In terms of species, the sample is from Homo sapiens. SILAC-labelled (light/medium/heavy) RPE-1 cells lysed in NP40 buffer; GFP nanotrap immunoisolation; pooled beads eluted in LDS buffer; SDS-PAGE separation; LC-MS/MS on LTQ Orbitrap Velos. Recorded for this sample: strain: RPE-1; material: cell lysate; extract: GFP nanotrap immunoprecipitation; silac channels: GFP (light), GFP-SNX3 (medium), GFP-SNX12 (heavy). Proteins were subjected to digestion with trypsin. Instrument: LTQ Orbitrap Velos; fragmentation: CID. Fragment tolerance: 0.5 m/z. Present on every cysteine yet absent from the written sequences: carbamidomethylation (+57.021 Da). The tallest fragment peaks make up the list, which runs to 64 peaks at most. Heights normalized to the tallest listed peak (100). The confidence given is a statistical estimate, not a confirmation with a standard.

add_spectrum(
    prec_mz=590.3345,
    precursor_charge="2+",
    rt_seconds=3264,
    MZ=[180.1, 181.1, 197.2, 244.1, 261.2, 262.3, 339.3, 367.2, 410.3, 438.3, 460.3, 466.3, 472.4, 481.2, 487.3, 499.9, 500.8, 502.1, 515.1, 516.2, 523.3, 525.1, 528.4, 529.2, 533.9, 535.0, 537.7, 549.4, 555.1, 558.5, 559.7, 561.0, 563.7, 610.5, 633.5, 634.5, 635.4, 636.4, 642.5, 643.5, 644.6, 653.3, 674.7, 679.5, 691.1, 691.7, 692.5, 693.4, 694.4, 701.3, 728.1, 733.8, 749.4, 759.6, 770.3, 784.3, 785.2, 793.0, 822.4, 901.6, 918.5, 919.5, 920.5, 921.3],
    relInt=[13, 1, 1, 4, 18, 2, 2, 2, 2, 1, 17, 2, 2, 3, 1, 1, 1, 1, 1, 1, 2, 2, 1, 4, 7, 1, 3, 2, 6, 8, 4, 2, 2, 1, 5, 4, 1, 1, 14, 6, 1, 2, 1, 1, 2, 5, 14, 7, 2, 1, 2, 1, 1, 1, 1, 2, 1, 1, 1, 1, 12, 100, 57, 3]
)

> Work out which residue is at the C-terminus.
Lysine, i.e. K.

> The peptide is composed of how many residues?
It has 11 residues.

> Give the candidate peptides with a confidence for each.
LM[Oxidation]PEIVATASK[Label:2H(4)]
Reliability: confident

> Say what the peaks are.
919.5 y9; 920.5 y9 M+1; 261.2 b2; 460.3 y9++; 533.9 y10++; 481.2 y5

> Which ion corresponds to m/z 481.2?
The peak at m/z 481.2 is assigned to y5, which represents the last 5 residues (ATASK), charge 1+.

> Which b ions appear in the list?
b2.